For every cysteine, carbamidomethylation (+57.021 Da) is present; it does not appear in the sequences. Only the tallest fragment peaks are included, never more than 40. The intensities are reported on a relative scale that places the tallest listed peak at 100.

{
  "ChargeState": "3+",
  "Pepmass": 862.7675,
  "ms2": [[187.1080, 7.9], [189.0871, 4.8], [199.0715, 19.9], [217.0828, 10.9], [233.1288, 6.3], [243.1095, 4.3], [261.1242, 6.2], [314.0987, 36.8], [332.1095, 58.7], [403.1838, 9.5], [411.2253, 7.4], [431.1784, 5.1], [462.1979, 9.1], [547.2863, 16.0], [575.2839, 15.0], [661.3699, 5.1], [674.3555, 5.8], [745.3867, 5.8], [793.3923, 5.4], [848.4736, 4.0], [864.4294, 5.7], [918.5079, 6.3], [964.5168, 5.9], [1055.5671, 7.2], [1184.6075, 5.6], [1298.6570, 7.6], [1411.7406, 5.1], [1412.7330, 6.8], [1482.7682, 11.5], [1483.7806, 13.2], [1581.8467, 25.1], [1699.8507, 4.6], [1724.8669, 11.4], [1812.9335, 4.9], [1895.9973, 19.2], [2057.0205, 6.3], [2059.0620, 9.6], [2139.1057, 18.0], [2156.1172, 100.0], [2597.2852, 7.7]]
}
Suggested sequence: DTDVPYSNIVALNEHASVLHYTK
Conf.: firm
Other candidates: none in contention
Error: +1.7 ppm | Intensity explained: 84% | Precursor neutral mass: 2585.281 Da
Fragment annotation: 187.1080 [internal SV], 189.0871 [a2], 199.0715 [b2-18], 217.0828 [b2], 233.1288 [internal PY-28], 261.1242 [internal PY], 314.0987 [b3-18], 332.1095 [b3], 403.1838 [a4], 411.2253 [y3], 431.1784 [b4], 462.1979 [internal PYSN], 575.2839 [internal PYSNI], 661.3699 [y5], 674.3555 [internal PYSNIV], 918.5079 [y8], 1055.5671 [y9], 1184.6075 [y10], 1298.6570 [y11], 1411.7406 [y12], 1412.7330 [y12 iso1], 1482.7682 [y13], 1483.7806 [y13 iso1], 1581.8467 [y14], 1895.9973 [y17], 2059.0620 [y18], 2139.1057 [y19-17], 2156.1172 [y19]

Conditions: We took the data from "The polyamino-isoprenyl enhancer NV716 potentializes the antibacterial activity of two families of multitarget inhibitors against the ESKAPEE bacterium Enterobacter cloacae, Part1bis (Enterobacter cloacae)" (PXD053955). The sample originates from Enterobacter cloacae. The sample: strain: ATCC 23355; material: cell lysate; extract: streptavidin enrichment of click-labelled proteins. Protein digestion was performed with trypsin. Measurements were performed with Q Exactive Plus as the instrument. Multiply charged fragments may be listed at their singly charged m/z, since the data were charge-deconvoluted.